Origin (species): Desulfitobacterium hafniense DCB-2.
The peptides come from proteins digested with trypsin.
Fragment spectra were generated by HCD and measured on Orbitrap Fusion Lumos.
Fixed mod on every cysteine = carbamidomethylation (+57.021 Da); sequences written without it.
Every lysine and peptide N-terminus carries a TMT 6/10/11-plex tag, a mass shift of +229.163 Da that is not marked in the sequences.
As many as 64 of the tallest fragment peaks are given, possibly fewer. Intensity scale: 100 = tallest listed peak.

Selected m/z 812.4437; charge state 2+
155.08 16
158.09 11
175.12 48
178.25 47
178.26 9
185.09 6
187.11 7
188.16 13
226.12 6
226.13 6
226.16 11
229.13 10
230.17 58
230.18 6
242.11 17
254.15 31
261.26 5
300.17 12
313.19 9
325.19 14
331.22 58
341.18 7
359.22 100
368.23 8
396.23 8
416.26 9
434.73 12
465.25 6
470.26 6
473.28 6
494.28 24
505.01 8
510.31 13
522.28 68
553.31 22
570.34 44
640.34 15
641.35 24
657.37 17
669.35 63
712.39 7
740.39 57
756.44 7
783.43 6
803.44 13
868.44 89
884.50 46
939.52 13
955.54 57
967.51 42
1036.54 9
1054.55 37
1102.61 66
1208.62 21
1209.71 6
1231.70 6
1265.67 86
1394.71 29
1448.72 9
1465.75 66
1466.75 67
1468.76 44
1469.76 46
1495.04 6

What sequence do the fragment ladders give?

From precursor m/z 812.4437 and charge 2+, the neutral mass comes to 1622.873 Da.

y series, C-terminal end first, starting from the mass of water plus a proton (19.018):
y1 175.12: +156.10 = R
y(n) 416.26: +241.14 = tentatively L/I + Q, order unknown
y(n) 473.28: +57.02 = G
y(n) 570.34: +97.06 = P
y(n) 657.37: +87.03 = S
y(n) 756.44: +99.07 = V
y(n) 884.50: +128.06 = tentatively Q, or A + G, order unknown
y(n) 955.54: +71.04 = A
y(n) 1102.61: +147.07 = F
y(n) 1265.67: +163.06 = Y
From: last y ion; to: whole peptide (MH+); difference: 358.21 = E with the terminal +229.16

b ladder (N-terminus first), start = proton (1.007):
b1 359.22: +358.21 = E with the terminal +229.16
b2 522.28: +163.06 = Y
b3 669.35: +147.07 = F
b4 740.39: +71.04 = A
b(n) 868.44: +128.05 = tentatively Q, or A + G, order unknown
b(n) 967.51: +99.07 = V
b(n) 1054.55: +87.04 = S
b(n) 1208.62: +154.07 = tentatively G + P, order unknown

These singly charged ions give only part of the sequence: EYFA[128.05]VSPG[241.14]R.

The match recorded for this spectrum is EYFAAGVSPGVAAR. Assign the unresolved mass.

The gap of 128.05 is AG, calculated 128.059.
The gap of 241.14 is VAA, calculated 241.143.
Calculated mass 1622.862 Da; observed 1622.873 Da.

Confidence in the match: very high
Marked peaks:
b1 359.22
b6 868.44
y13 1265.67
b2 522.28
y12 1102.61
b3 669.35
intact tag 230.17
a1 331.22
y11 955.54
b4 740.39
y1 175.12
y10 884.50
y6 570.34
b7 967.51
b8 1054.55
PGV internal 254.15
a3 641.35
a2 494.28
y6-17 553.31
b10 1208.62
SPG internal 242.11
y7 657.37
PG internal 155.08
y7-17 640.34
PGVA internal 325.19
precursor-18^2 803.44
a7 939.52
y3-17 300.17
y1-17 158.09
y2-17 229.13
b8-18 1036.54
y4 416.26
PGVAA internal 396.23
a4 712.39
GVSP internal 341.18
y8 756.44
VS internal 187.11
SP internal 185.09
y5 473.28